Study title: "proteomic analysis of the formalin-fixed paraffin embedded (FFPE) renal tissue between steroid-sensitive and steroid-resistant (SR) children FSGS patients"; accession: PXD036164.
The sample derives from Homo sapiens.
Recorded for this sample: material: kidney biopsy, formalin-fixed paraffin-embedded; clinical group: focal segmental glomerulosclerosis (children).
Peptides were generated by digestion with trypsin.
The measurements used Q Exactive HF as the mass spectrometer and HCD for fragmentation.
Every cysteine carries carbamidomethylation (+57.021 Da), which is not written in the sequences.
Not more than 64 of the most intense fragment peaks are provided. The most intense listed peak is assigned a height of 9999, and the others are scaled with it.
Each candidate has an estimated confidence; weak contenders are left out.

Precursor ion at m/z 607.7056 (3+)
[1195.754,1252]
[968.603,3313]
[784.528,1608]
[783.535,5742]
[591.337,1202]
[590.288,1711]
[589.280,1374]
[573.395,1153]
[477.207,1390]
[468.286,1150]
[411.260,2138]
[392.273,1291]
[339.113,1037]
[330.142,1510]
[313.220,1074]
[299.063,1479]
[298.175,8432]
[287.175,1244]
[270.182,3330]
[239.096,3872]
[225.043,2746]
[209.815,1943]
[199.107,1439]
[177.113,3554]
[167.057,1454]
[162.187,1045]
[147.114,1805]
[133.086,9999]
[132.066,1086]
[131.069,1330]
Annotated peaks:
- y1, 147.114
- b2, 199.107
- a3, 270.182
- b3, 298.175
- y7(2+), 392.273
- b4, 411.260
- b5, 468.286
- y5, 573.395
- y7, 783.535
- y9, 968.603
- y12, 1195.754
Proposed peptides:
1) [Formyl]-VAVLGASGGIGQPLSLLLK - 85%
PTMs: formylation on the N-terminus
Monoisotopic mass: 1820.0771 Da
Intensity explained: 43%
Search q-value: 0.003
Source protein: Malate dehydrogenase, mitochondrial (MDH2, P40926)
Location: 27-45
Organism: Homo sapiens
Neutral mass: 1820.095 Da
Order not shown by the fragments: V1-A2, A6-S7, G8-I10, G11-Q12, P13-L14, S15-L18